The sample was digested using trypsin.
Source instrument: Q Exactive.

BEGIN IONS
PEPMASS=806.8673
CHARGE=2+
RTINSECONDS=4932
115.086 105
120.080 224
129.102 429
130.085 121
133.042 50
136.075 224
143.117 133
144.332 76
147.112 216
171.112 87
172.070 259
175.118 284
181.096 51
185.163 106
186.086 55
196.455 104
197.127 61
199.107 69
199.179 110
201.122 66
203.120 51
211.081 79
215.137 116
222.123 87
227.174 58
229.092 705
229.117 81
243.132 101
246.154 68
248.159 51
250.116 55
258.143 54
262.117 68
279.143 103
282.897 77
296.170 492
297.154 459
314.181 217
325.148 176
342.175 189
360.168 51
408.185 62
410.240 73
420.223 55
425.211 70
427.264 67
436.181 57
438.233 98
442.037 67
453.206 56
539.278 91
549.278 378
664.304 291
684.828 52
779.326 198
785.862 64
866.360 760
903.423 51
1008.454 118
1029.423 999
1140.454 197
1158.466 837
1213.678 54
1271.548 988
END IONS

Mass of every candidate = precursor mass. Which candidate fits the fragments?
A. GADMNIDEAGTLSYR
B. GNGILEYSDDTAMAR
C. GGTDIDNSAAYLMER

Selected: B, GNGILEYSDDTAMAR.

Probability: 99%
Fragment matches: 136.075 [imm. Y], 143.117 [GI-CO internal], 171.112 [GI internal], 172.070 [b2+], 175.118 [y1+], 199.179 [IL-CO internal], 211.081 [b3-H2O+], 215.137 [LE-CO internal], 227.174 [IL internal], 229.092 [b3+], 243.132 [LE internal], 246.154 [y2+], 314.181 [a4+], 325.148 [b4-NH3+], 342.175 [b4+], 360.168 [y3-NH3+], 438.233 [b5-NH3+], 549.278 [y5+], 664.304 [y6+], 779.326 [y7+], 866.360 [y8+], 1029.423 [y9+], 1140.454 [y10-H2O+], 1158.466 [y10+], 1271.548 [y11+]